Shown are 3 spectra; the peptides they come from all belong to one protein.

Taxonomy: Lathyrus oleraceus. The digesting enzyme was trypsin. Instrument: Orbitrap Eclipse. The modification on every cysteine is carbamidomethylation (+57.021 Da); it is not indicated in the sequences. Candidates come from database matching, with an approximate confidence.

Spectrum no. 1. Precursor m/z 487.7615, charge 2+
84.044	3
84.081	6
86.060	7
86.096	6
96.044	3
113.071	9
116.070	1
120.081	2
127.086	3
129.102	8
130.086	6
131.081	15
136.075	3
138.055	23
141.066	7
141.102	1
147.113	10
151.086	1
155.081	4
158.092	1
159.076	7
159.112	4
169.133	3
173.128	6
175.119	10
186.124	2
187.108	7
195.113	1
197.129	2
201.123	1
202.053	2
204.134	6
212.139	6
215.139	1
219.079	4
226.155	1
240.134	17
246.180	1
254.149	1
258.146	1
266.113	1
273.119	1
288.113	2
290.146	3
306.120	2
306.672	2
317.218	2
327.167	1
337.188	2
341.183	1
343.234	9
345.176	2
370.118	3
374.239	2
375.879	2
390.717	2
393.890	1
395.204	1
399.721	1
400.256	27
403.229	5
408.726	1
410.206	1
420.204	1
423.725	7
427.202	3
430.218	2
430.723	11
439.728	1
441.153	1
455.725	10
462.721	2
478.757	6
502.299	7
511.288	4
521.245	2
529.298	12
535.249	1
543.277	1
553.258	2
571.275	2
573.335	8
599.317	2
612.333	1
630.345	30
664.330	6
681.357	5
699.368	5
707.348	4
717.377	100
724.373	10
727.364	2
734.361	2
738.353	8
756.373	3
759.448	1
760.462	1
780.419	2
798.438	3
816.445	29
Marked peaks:
| m/z | ion |
|---|---|
| 84.04 | E-H2O immonium |
| 84.08 | K-NH3 immonium |
| 127.09 | int GP-CO |
| 129.10 | y1-H2O |
| 130.09 | y1-NH3 |
| 131.08 | a2 |
| 141.07 | b2-H2O |
| 147.11 | y1 |
| 155.08 | int GP |
| 159.08 | b2 |
| 159.11 | int VS-CO |
| 169.13 | int PV-CO |
| 173.13 | int TV-CO |
| 187.11 | int VS |
| 197.13 | int PV |
| 201.12 | int TV |
| 240.13 | b3-H2O |
| 246.18 | y2 |
| 254.15 | int GPV |
| 258.15 | b3 |
| 306.67 | y6-H2O^2 |
| 327.17 | b4-H2O |
| 343.23 | y3 |
| 345.18 | b4 |
| 399.72 | y8-H2O^2 |
| 400.26 | y4 |
| 408.73 | y8^2 |
| 478.76 | p-H2O^2 |
| 511.29 | y5-H2O |
| 529.30 | y5 |
| 612.33 | y6-H2O |
| 630.35 | y6 |
| 699.37 | y7-H2O |
| 717.38 | y7 |
| 798.44 | y8-H2O |
| 816.45 | y8 |
Proposed peptide: GTVSTEGPVK, probability 99%

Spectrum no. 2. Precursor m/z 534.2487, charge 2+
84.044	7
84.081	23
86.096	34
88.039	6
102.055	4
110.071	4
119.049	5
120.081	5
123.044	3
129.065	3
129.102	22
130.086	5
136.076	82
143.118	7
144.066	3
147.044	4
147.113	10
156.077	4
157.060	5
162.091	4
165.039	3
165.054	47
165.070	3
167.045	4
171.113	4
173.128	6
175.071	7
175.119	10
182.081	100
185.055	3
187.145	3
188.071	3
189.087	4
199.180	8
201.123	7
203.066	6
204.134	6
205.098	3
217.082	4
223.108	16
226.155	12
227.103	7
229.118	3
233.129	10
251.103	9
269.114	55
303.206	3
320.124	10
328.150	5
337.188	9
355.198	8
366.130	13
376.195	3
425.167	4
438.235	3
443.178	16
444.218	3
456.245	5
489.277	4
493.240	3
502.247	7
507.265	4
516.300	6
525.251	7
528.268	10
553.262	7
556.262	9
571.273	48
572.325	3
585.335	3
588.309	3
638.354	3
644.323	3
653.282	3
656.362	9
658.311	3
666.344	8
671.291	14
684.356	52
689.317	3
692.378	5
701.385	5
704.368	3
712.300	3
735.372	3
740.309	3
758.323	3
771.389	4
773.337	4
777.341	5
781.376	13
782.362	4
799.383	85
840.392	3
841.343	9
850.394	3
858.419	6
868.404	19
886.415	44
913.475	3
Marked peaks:
| m/z | ion |
|---|---|
| 84.04 | E-H2O immonium |
| 84.08 | K-NH3 immonium |
| 86.10 | L/I immonium |
| 88.04 | D immonium |
| 102.06 | E immonium |
| 136.08 | Y immonium |
| 175.07 | int DS-CO |
| 182.08 | y1 |
| 185.06 | int DS-H2O |
| 189.09 | int TD-CO |
| 201.12 | int DI-CO |
| 203.07 | int DS |
| 217.08 | int TD |
| 226.16 | b2 |
| 227.10 | int PE |
| 229.12 | int DI |
| 251.10 | y2-H2O |
| 269.11 | y2 |
| 328.15 | int PET |
| 337.19 | b3-H2O |
| 355.20 | b3 |
| 366.13 | y3-H2O |
| 438.24 | b4-H2O |
| 443.18 | int PETD |
| 456.25 | b4 |
| 553.26 | b5-H2O |
| 556.26 | int PETDI |
| 571.27 | b5 |
| 656.36 | a6 |
| 666.34 | b6-H2O |
| 671.29 | int PETDID |
| 684.36 | b6 |
| 771.39 | a7 |
| 781.38 | b7-H2O |
| 782.36 | b7-NH3 |
| 799.38 | b7 |
| 858.42 | a8 |
| 868.40 | b8-H2O |
| 886.42 | b8 |
Proposed peptide: KPETDIDSY, probability 99%

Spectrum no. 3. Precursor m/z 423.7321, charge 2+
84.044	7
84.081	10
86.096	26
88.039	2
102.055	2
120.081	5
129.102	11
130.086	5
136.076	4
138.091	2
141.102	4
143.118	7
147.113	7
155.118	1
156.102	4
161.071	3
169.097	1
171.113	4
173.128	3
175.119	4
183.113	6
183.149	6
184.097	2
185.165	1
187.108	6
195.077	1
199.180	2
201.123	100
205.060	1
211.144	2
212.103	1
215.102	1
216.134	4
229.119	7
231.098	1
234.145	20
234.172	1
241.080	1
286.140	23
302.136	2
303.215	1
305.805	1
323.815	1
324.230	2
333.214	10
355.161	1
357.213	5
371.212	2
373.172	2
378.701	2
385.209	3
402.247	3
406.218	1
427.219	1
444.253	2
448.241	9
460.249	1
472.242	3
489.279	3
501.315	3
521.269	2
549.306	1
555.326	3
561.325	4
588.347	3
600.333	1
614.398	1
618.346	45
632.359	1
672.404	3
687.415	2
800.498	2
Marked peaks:
| m/z | ion |
|---|---|
| 84.08 | K-NH3 immonium |
| 86.10 | L/I immonium |
| 88.04 | a1 |
| 129.10 | y1-H2O |
| 130.09 | y1-NH3 |
| 143.12 | int LG-CO |
| 147.11 | y1 |
| 169.10 | int VS-H2O |
| 171.11 | int LG |
| 187.11 | int VS |
| 201.12 | a2 |
| 215.10 | int DV |
| 216.13 | y2-H2O |
| 229.12 | b2 |
| 234.15 | y2 |
| 286.14 | b3 |
| 302.14 | int DVS |
| 333.21 | y3 |
| 357.21 | y7-H2O^2 |
| 385.21 | int GLDV |
| 448.24 | y4 |
| 561.33 | y5 |
| 600.33 | y6-H2O |
| 618.35 | y6 |
Proposed peptide: DLGLDVSK, probability 99%

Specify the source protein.
ACT domain-containing protein ACR (KIW84_066208, A0A9D4WHK6, Pisum sativum).

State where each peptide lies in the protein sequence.
DLGLDVSK (111-118), GTVSTEGPVK (119-128), KPETDIDSY (274-282).

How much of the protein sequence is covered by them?
Residues covered: 27; residues in the protein: 282; coverage: 10%.